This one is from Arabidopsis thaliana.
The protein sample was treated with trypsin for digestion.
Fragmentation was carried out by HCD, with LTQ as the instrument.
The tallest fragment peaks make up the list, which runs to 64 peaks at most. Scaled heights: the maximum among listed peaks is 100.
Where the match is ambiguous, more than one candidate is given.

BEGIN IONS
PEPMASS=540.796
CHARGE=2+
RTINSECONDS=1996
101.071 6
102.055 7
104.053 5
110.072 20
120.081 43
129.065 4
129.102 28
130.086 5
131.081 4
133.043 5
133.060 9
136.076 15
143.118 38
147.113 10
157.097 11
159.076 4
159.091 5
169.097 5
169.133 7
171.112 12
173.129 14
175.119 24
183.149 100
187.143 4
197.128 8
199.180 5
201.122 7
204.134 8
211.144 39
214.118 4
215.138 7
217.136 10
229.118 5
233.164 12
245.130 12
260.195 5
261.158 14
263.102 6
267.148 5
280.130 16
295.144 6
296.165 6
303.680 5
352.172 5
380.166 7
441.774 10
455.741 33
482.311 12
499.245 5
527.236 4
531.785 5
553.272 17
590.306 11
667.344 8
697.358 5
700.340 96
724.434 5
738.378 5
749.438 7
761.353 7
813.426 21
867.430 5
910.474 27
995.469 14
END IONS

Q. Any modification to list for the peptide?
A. No reportable modification.

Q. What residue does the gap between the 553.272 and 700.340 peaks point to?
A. The peaks are 147.068 apart, matching phenylalanine (F) with residue mass 147.068.

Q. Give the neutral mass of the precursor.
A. 1079.577 Da, the result of (m/z minus 1.00728) times 2.

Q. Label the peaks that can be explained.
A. y1 +R at 175.119 | y4 +TNY at 553.272 | y5 +F at 700.340 | y6 +I at 813.426 | y7 +P at 910.474 | y7(2+) at 455.741 | b2 +AV at 171.112 | a2 at 143.118 | precursor-H2O(2+) at 531.785 | Imm-F at 120.081 | Imm-Y at 136.076

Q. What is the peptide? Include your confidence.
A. AVPIFTNYR
ID confidence: 99%
Alternative assignments: n/a

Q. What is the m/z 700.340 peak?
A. That's y5 at m/z 700.340, in other words the last 5 residues (FTNYR), charge 1+.

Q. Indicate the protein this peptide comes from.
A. Myrosinase-binding protein 2 (MBP2, Q9M5W9), residues 643 to 651 (shared; other genes: 3).